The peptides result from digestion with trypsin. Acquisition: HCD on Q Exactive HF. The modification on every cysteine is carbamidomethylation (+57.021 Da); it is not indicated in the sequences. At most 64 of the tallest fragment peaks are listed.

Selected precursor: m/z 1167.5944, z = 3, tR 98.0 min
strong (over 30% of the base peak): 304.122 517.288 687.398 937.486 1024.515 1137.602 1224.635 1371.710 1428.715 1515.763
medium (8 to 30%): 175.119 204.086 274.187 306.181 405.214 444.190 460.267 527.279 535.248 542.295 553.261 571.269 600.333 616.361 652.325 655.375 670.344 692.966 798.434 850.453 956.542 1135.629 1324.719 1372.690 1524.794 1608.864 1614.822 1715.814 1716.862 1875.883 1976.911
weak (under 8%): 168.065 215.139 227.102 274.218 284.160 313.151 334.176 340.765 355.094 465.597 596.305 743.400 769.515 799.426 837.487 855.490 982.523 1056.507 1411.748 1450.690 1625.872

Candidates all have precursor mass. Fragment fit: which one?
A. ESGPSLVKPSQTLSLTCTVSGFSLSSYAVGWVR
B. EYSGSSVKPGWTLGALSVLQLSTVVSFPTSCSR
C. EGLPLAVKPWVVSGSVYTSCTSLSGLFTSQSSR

Candidate A: ESGPSLVKPSQTLSLTCTVSGFSLSSYAVGWVR.

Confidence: 99%
Fragment annotation:
y1: 175.119
int. TL: 215.139
y2: 274.187
int. PSQ: 313.151
int. YAV: 334.176
int. GFSL: 405.214
y3: 460.267
y4: 517.288
int. PSQTL: 527.279
b6-H2O: 553.261
b6: 571.269
y5: 616.361
b7-H2O: 652.325
b7: 670.344
y6: 687.398
b8: 798.434
y7: 850.453
y8: 937.486
b10: 982.523
y9: 1024.515
y10: 1137.602
y11: 1224.635
b13: 1324.719
y12: 1371.710
b14: 1411.748
y13: 1428.715
y14: 1515.763
b16-NH3: 1608.864
y15: 1614.822
b16: 1625.872
y17: 1875.883